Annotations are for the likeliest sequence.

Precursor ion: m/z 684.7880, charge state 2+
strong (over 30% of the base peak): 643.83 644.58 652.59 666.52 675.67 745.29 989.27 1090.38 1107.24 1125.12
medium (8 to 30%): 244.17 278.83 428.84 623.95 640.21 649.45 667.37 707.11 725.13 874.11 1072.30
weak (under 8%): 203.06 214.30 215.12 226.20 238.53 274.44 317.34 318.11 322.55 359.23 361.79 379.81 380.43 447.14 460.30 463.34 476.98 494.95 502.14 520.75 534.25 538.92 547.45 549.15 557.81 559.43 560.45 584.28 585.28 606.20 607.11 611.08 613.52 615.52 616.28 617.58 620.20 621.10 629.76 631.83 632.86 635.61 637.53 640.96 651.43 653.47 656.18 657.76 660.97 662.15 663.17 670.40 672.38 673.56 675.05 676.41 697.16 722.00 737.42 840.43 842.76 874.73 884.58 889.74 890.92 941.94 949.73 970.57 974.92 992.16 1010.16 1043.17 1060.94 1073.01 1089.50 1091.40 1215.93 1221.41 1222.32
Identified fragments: 244.17 y2 +PK; 359.23 y3 +D; 643.83 y6 +PST; 745.29 y7 +T; 874.11 y8 +E; 989.27 y9 +D; 1090.38 y10 +T; 1221.41 y11 +M; 278.83 b2 +M[Oxidation]M; 494.95 b4 +TD; 623.95 b5 +E; 725.13 b6 +T; 1010.16 b9 +PST; 1125.12 b10 +D; 1222.32 b11 +P; 428.84 y8-H2O^2+; 1072.30 y10-H2O; 476.98 b4-H2O; 707.11 b6-H2O; 992.16 b9-H2O; 1107.24 b10-H2O; 675.67 parent-H2O^2+; 1091.40 y10 M+1
Match: M[Oxidation]MTDETPSTDPK (80%) / MM[Oxidation]TDETPSTDPK (15%)
Taxon: Akkermansia muciniphila

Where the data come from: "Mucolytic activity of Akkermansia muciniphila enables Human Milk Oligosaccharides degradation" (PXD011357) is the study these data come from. In terms of species, the sample is from Akkermansia muciniphila ATCC BAA-835. The study asks whether Akkermansia muciniphila can grow on human milk and degrade human milk oligosaccharides using its mucin-degrading enzymes. Label-free proteomics compared cells grown in basal medium with purified mucin (15 h) against cells grown with 10% human milk (48 h), with 4 biological replicates each and each gel lane cut into three slices. Digestion protease: trypsin. Setup: LTQ Orbitrap, CID. Expect fragment mass errors of up to 0.5 m/z.